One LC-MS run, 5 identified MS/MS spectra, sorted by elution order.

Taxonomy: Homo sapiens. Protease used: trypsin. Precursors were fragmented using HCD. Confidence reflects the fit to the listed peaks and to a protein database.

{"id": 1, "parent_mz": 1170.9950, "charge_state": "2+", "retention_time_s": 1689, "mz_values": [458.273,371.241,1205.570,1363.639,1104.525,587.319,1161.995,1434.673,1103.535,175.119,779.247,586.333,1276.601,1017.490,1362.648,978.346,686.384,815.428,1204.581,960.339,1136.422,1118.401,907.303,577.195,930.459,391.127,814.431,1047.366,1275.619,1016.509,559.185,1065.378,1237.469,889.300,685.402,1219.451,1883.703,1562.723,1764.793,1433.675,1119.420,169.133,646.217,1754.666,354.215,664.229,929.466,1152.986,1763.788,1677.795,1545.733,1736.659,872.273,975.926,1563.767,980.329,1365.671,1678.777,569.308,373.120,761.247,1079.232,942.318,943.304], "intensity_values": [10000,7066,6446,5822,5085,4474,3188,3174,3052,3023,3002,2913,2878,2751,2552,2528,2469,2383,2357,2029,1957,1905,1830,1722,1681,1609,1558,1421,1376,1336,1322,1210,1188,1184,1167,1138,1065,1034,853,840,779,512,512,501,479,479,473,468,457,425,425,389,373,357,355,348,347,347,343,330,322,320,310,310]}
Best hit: MGSDGESDQASATSSDEVQ[Deamidated]SPVR
Match confidence: high, 99%
Modifications: deamidation on Q19; Mass error: +4.1 ppm; Species: Homo sapiens; Order taken from the database: M1-D4, G5-E6, P21-V22
Peak annotations: 175.12 [y1] | 371.24 [y3] | 458.27 [y4] | 587.32 [y5] | 686.38 [y6] | 815.43 [y7] | 930.46 [y8] | 1017.49 [y9] | 1104.53 [y10] | 1205.57 [y11] | 1276.60 [y12] | 1363.64 [y13] | 1434.67 [y14] | 1562.72 [y15] | 1764.79 [y17] | 975.93 [y19 2+] | 391.13 [b4] | 577.20 [b6] | 664.23 [b7] | 779.25 [b8] | 907.30 [b9] | 978.35 [b10] | 1065.38 [b11] | 1136.42 [b12] | 1237.47 [b13] | 1754.67 [b18] | 1883.70 [b19] | 354.22 [y3-NH3] | 569.31 [y5-H2O] | 1545.73 [y15-NH3] | 373.12 [b4-H2O] | 559.19 [b6-H2O] | 646.22 [b7-H2O] | 761.25 [b8-H2O] | 889.30 [b9-H2O] | 960.34 [b10-H2O] | 1047.37 [b11-H2O] | 1118.40 [b12-H2O] | 1219.45 [b13-H2O] | 1736.66 [b18-H2O] | 1162.00 [p-H2O 2+]

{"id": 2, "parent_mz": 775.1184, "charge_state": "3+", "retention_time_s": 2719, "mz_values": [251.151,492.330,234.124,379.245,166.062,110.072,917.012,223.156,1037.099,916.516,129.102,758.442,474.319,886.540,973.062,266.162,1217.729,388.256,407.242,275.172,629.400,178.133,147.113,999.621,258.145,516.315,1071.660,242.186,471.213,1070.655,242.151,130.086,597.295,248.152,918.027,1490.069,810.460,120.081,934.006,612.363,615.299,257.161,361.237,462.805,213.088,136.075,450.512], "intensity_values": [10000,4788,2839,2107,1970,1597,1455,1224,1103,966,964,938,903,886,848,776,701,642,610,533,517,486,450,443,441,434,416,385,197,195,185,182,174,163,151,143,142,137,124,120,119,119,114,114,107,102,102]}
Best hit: IHKLPDTTSIFALKEIQLQK
Match confidence: high, 99%
Modifications: none; Mass error: +1.0 ppm; Species: Homo sapiens; Order taken from the database: I1-H2, P5-I10
Peak annotations: 147.11 [y1] | 275.17 [y2] | 388.26 [y3] | 516.32 [y4] | 629.40 [y5] | 758.44 [y6] | 886.54 [y7] | 999.62 [y8] | 1070.66 [y9] | 1217.73 [y10] | 916.52 [y16 2+] | 973.06 [y17 2+] | 1037.10 [y18 2+] | 251.15 [b2] | 379.25 [b3] | 492.33 [b4] | 129.10 [y1-H2O] | 130.09 [y1-NH3] | 257.16 [y2-H2O] | 258.15 [y2-NH3] | 361.24 [b3-H2O] | 474.32 [b4-H2O] | 223.16 [a2] | 213.09 [internal-PD] | 242.15 [internal-IQ] | 242.19 [internal-KL] | 266.16 [internal-HK] | 615.30 [internal-PDTTSI] | 110.07 [imm H] | 120.08 [imm F] | 917.01 [y16 2+ M+1]

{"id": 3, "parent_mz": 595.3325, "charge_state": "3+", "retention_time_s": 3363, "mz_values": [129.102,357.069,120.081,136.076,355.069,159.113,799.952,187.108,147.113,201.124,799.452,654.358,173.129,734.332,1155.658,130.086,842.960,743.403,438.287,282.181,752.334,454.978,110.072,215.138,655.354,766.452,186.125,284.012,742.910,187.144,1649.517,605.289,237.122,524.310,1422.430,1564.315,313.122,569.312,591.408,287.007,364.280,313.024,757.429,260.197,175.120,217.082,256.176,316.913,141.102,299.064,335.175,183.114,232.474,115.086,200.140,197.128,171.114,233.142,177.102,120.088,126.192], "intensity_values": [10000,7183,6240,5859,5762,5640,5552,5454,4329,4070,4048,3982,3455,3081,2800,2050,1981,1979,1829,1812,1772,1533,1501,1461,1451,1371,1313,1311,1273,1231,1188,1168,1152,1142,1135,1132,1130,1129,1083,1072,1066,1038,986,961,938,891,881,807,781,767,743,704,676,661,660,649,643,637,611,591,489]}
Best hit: VSLSEIGFGKLETYIK
Match confidence: fairly high, 90%
Modifications: none; Mass error: -0.6 ppm; Species: Homo sapiens; Order taken from the database: S4-I6, G7-E12, T13-Y14
Peak annotations: 147.11 [y1] | 260.20 [y2] | 524.31 [y4] | 1155.66 [y10] | 742.91 [y13 2+] | 799.45 [y14 2+] | 842.96 [y15 2+] | 187.11 [b2] | 129.10 [y1-H2O] | 130.09 [y1-NH3] | 569.31 [y10-H2O 2+] | 282.18 [b3-H2O] | 159.11 [a2] | 120.08 [imm F] | 136.08 [imm Y] | 799.95 [y14 2+ M+1]

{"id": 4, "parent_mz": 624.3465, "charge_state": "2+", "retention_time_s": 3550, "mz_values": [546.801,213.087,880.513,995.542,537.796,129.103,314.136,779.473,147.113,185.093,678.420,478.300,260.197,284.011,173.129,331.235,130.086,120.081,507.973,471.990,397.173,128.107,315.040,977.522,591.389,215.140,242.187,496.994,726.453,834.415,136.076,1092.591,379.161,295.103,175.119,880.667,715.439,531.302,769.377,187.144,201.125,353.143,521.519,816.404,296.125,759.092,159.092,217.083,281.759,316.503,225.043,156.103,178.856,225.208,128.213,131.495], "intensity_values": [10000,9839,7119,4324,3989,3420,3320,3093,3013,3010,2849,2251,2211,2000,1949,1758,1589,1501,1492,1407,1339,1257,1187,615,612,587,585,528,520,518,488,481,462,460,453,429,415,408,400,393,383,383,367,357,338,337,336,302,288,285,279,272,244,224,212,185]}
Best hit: [Acetyl]-LPDTTSIFALK
Match confidence: high, 99%
Modifications: acetylation on the N-terminus; Mass error: -2.0 ppm; Species: Homo sapiens; Order taken from the database: none
Peak annotations: 147.11 [y1] | 260.20 [y2] | 331.24 [y3] | 478.30 [y4] | 591.39 [y5] | 678.42 [y6] | 779.47 [y7] | 880.51 [y8] | 995.54 [y9] | 1092.59 [y10] | 546.80 [y10 2+] | 156.10 [b1] | 129.10 [y1-H2O] | 130.09 [y1-NH3] | 242.19 [y2-H2O] | 977.52 [y9-H2O] | 537.80 [y10-H2O 2+] | 128.11 [a1] | 173.13 [internal-SI-CO] | 185.09 [internal-PD-CO] | 201.13 [internal-SI] | 213.09 [internal-PD] | 217.08 [internal-DT] | 296.13 [internal-PDT-H2O] | 314.14 [internal-PDT] | 120.08 [imm F]

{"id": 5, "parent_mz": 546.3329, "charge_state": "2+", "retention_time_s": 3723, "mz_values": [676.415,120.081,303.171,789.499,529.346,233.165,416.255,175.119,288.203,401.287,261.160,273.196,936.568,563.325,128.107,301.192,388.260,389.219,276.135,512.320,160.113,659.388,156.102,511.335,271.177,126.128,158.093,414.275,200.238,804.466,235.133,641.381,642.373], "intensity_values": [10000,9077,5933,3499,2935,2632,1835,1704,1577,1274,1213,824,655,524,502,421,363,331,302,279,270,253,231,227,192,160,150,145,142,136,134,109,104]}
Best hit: [Acetyl]-LFLFQLLR
Match confidence: high, 99%
Modifications: acetylation on the N-terminus; Mass error: -2.4 ppm; Order taken from the database: none
Peak annotations: 175.12 [y1] | 288.20 [y2] | 401.29 [y3] | 529.35 [y4] | 676.42 [y5] | 789.50 [y6] | 936.57 [y7] | 156.10 [b1] | 303.17 [b2] | 416.26 [b3] | 563.33 [b4] | 804.47 [b6] | 158.09 [y1-NH3] | 271.18 [y2-NH3] | 511.34 [y4-H2O] | 512.32 [y4-NH3] | 659.39 [y5-NH3] | 128.11 [a1] | 388.26 [a3] | 233.17 [internal-FL-CO] | 261.16 [internal-FL] | 276.14 [internal-FQ] | 389.22 [internal-LFQ] | 120.08 [imm F]